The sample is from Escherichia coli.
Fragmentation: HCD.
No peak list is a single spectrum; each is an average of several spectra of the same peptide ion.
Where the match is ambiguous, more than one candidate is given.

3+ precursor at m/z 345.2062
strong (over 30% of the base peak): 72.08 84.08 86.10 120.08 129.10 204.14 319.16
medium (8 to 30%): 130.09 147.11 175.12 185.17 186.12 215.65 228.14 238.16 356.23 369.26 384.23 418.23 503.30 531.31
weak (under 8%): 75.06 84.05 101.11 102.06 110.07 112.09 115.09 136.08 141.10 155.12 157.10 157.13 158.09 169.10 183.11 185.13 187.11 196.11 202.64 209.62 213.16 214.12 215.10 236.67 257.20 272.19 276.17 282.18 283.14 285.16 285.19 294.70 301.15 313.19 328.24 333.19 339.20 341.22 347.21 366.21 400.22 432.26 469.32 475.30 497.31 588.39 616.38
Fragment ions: [(72.08, "immonium V"), (84.08, "immonium K-NH3"), (86.10, "immonium L/I"), (101.11, "immonium K"), (120.08, "immonium F"), (129.10, "y1-H2O"), (130.09, "y1-NH3"), (147.11, "y1"), (157.10, "int. GV"), (157.13, "int. AL-CO"), (158.09, "b3-H2O++"), (185.13, "int. AL"), (185.17, "int. LV-CO"), (186.12, "y2-H2O"), (187.11, "y2-NH3"), (204.14, "y2"), (209.62, "y4++"), (213.16, "int. LV"), (215.10, "int. VD"), (228.14, "int. GVA"), (276.17, "b2"), (285.19, "int. KGV"), (301.15, "y3-H2O"), (319.16, "y3"), (333.19, "b3"), (339.20, "precursor-H2O+++"), (341.22, "int. GVAL"), (356.23, "int. KGVA"), (400.22, "y4-H2O"), (418.23, "y4"), (432.26, "b4"), (475.30, "a5"), (503.30, "b5"), (531.31, "y5"), (588.39, "a6"), (616.38, "b6")]
Putative peptide: FKGVALVDGK [very high]
Chemical formula: C48H80N12O13 | Protein: 3-hydroxyacyl-[acyl-carrier-protein] dehydratase FabZ (fabZ, P0A6Q6) | Location: 127-136 | Order not fixed by the main ion series: F1-K2